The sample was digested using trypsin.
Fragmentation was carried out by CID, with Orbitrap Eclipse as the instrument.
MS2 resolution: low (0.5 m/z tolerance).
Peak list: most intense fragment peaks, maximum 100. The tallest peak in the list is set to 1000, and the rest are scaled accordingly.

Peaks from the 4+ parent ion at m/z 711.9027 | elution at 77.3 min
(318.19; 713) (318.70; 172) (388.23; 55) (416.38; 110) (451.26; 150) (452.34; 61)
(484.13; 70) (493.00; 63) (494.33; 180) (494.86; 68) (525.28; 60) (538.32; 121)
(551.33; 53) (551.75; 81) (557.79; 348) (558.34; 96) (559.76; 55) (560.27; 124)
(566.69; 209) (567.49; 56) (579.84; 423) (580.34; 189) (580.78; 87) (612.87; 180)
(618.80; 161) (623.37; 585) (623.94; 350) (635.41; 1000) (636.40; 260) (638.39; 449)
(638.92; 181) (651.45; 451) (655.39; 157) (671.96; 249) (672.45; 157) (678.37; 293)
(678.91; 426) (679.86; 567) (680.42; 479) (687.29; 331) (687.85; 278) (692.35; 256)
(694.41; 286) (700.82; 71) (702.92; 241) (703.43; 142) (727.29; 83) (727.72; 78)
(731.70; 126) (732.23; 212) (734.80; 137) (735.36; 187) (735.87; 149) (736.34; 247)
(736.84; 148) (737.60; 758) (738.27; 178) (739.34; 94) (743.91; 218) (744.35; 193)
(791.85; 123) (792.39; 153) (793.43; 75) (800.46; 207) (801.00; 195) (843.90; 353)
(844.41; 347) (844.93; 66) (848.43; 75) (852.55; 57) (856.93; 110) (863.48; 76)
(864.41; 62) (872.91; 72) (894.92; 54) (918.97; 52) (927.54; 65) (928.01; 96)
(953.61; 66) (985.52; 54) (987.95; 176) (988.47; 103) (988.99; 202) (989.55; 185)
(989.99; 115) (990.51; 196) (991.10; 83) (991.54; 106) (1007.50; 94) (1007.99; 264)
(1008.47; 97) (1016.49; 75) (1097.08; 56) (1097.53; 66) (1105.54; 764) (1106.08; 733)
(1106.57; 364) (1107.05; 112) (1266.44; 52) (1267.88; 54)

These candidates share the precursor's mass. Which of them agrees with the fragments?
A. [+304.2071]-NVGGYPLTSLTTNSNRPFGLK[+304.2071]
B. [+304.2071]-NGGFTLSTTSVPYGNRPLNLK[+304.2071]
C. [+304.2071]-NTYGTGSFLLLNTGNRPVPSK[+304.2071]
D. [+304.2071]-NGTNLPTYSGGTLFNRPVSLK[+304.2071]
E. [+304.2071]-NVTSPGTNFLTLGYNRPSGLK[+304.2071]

The answer is C. The matched b and y ions number 8 for A, 10 for B, 17 for C, 5 for D and 2 for E.

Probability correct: 0.99
Fragment ions:
mz,ion
318.19,y3^2+
416.38,y5^2+
451.26,y1
452.34,y1 iso1
494.33,y6^2+
538.32,y2
551.33,y7^2+
579.84,y8^2+
635.41,y3
636.40,y3 iso1
655.39,a3
679.86,b10^2+
687.29,y10^2+
736.34,b11^2+
743.91,y11^2+
800.46,y12^2+
843.90,b13^2+
856.93,y13^2+
863.48,b14-H2O^2+
985.52,b7
1007.50,b16^2+
1105.54,b18^2+